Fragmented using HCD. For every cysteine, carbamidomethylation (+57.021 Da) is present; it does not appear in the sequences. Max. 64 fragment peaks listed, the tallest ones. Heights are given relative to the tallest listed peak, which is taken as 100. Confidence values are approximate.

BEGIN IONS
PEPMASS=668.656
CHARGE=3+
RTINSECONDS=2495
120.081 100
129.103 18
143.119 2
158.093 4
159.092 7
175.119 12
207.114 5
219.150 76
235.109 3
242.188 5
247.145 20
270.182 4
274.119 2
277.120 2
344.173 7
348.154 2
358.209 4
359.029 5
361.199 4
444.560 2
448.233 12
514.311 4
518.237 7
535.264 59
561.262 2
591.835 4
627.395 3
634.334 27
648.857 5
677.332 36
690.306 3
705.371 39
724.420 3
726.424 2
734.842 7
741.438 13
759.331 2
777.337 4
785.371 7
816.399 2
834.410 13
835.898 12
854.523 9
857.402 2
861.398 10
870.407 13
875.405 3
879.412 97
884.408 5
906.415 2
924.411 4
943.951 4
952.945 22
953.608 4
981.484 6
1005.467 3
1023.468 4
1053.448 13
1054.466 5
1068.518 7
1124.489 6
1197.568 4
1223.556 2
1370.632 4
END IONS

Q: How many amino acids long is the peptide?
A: It contains 17 residues.

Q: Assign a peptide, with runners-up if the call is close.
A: VFSTTDRESFEAVSSWR
Match confidence: very strong

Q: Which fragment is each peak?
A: {"y1+": 175.119, "y2+": 361.199, "y3+": 448.233, "y4+": 535.264, "y5+": 634.334, "y6+": 705.371, "y7+": 834.410, "y8+": 981.484, "y9+": 1068.518, "y10+": 1197.568, "y11++": 677.332, "y12++": 734.842, "y13++": 785.371, "y14++": 835.898, "y15++": 879.412, "y16++": 952.945, "b2+": 247.145, "b12+": 1370.632, "y1-NH3+": 158.093, "y2-NH3+": 344.173, "y4-NH3+": 518.237, "y7-H2O+": 816.399, "y15-H2O++": 870.407, "b9-H2O+": 1005.467, "b16-H2O++": 906.415, "a2+": 219.150, "internal FS-CO": 207.114, "internal FS": 235.109, "internal SW": 274.119, "internal FE": 277.120, "internal FEA": 348.154, "imm F": 120.081, "imm W": 159.092}

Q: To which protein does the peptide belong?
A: Ras-related protein Rab-23 (RAB23, Q9ULC3), residues 88 to 104.

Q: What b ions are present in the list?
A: b2 and b12.